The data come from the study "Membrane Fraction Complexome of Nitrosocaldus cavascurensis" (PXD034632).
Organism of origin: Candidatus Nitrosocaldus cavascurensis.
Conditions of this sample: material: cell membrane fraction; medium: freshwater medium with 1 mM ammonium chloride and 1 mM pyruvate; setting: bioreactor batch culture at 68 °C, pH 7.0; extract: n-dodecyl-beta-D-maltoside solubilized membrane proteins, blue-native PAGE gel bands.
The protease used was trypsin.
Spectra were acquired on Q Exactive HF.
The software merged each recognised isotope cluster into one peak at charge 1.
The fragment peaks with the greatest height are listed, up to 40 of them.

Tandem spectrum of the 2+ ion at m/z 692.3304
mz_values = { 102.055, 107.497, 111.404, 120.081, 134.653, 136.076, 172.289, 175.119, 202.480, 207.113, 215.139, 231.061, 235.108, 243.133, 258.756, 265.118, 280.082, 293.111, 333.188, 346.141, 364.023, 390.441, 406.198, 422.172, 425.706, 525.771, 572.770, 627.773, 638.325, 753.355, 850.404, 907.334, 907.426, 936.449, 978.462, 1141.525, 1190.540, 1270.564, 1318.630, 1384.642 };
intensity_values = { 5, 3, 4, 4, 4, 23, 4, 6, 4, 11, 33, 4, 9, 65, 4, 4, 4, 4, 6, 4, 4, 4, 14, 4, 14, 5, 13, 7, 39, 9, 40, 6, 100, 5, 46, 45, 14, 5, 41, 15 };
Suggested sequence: IEYAGPDGTFGTR (confident, 99%)
Formula: C61H90N16O21; Matched intensity: 76%; Cleavages seen: 9 of 12; Protein: Putative Surface associated S-layer protein (NCAV_0187, A0A2K5AP30); Protein positions: 725-737; Residues whose order the peaks leave open: G8-F10, G11-T12
Fragment annotation:
102.055,E immonium
120.081,F immonium
136.076,Y immonium
175.119,y1
207.113,int YA-CO
215.139,a2
235.108,int YA
243.133,b2
265.118,int EY-CO
293.111,int EY
333.188,y3
406.198,b3
425.706,y8++
638.325,y6
753.355,y7
850.404,y8
907.426,y9
978.462,y10
1141.525,y11
1270.564,y12